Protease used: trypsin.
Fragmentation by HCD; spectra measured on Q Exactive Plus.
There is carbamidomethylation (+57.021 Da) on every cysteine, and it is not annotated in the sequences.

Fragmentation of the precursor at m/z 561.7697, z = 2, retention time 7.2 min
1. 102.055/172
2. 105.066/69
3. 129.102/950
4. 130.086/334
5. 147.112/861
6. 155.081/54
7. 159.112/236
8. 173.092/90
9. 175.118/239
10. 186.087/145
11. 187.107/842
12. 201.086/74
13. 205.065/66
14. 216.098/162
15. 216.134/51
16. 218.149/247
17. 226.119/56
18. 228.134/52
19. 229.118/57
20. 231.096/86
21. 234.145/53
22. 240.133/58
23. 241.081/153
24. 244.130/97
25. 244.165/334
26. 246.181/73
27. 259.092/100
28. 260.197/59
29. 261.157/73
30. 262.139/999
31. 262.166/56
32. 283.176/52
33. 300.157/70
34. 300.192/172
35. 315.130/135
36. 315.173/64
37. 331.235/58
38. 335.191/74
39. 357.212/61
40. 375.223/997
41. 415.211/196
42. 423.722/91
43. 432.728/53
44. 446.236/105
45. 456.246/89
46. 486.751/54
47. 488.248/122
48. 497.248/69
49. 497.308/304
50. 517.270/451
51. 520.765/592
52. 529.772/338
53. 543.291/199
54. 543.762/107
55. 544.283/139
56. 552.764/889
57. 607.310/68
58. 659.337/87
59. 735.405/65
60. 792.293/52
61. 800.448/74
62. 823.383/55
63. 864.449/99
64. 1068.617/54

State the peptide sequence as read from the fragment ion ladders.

The uncharged mass of the precursor at m/z 561.7697 (2+) is 1121.525 Da.

y ions, from the C-terminus, starting at water plus a proton (19.018):
y1 147.112: +128.094 = K
y2 218.149: +71.037 = A
y3 331.235: +113.086 = L/I
y5 607.310: +276.075 = a mass that would fit E + M(+15.99)
y6 735.405: +128.095 = K
y7 864.449: +129.044 = E
What remains between the final y ion and the whole peptide (MH+)? 258.08 = maybe E + E

From these steps alone: {258.08}EK{276.075}LAK. I and L are not distinguished.

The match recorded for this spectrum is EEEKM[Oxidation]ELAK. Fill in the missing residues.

EE weighs 258.085, for the gap of 258.08.
M[Oxidation]E weighs 276.078, for the gap of 276.075.
Total: 1121.527 Da calculated, 1121.525 Da from the precursor.

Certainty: confident
Fragment assignments: 102.06 (a1) | 129.10 (y1-H2O) | 130.09 (y1-NH3) | 147.11 (y1) | 218.15 (y2) | 231.10 (a2) | 241.08 (b2-H2O) | 259.09 (b2) | 331.24 (y3) | 423.72 (y7-H2O++) | 432.73 (y7++) | 488.25 (y8-H2O++) | 497.25 (y8++) | 529.77 (precursor-CH4SO++) | 552.76 (precursor-H2O++) | 607.31 (y5) | 735.41 (y6) | 800.45 (y7-CH4SO) | 864.45 (y7)